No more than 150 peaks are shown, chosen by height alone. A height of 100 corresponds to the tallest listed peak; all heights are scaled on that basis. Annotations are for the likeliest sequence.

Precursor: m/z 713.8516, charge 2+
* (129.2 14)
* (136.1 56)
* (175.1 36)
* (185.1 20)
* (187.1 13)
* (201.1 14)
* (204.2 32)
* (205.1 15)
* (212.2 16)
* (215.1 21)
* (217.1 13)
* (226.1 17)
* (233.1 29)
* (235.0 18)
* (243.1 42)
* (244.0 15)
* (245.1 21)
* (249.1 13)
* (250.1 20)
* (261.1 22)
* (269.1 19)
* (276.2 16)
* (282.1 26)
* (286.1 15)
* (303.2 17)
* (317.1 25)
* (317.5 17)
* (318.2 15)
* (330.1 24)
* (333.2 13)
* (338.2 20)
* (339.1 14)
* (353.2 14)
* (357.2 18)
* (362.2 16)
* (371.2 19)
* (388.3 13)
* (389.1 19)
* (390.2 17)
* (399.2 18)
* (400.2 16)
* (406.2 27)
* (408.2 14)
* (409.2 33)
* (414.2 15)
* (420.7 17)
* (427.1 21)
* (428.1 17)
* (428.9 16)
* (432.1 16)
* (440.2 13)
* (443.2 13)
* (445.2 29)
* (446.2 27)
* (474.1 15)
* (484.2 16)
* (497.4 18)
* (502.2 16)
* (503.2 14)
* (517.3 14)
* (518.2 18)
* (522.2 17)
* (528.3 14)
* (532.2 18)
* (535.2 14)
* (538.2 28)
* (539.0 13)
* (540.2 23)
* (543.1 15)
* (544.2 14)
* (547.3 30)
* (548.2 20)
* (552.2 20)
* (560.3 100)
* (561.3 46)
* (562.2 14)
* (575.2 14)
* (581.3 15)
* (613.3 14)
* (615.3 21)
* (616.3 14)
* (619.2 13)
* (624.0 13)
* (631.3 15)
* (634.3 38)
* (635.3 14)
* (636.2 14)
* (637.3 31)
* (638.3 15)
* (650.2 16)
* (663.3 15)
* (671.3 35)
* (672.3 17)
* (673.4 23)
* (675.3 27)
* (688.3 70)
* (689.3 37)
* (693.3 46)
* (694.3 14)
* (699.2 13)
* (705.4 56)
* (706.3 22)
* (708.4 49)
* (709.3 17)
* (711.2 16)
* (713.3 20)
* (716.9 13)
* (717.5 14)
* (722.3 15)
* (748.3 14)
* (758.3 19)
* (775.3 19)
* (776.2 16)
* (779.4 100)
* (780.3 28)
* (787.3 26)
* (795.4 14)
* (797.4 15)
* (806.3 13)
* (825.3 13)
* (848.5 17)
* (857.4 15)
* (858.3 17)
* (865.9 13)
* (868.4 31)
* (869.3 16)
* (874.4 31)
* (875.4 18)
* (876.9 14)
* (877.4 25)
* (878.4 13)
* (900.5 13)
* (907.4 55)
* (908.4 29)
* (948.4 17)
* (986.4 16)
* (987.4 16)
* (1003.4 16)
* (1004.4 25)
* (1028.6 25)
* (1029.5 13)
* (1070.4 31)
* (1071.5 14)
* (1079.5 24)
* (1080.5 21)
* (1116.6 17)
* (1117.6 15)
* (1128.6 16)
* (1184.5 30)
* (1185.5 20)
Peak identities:
imm(Y): 136.1
y1: 175.1
a2: 215.1
b2: 243.1
y2: 338.2
b3: 357.2
y3: 409.2
b4-H2O: 502.2
y4: 538.2
b5-NH3: 631.3
y5: 637.3
y5 isotope: 638.3
y6: 708.4
y6 isotope: 709.3
y7: 779.4
y7 isotope: 780.3
y8: 907.4
y8 isotope: 908.4
y9: 1070.4
y10: 1184.5
y10 isotope: 1185.5
Putative peptide: LENYQAAVEAYR (0.99)
Chemical formula: C63H95N17O21
Explained intensity: 21%
Bonds covered: 10 of 11
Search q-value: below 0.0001
Source protein: Tetratricopeptide TPR_2 (Tery_3796, Q10Y32)
Position in protein: 143-154
Protein's organism: Trichodesmium erythraeum
Stretches of unproven order: L1-E2

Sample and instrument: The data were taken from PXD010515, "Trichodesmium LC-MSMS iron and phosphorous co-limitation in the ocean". The sample derives from Trichodesmium erythraeum IMS101. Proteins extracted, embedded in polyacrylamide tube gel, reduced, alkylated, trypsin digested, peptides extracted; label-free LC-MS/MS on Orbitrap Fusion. The sample: strain: IMS101. The sample was digested using trypsin. Data were collected on Orbitrap Fusion. Fragment m/z values are accurate only to about 0.5.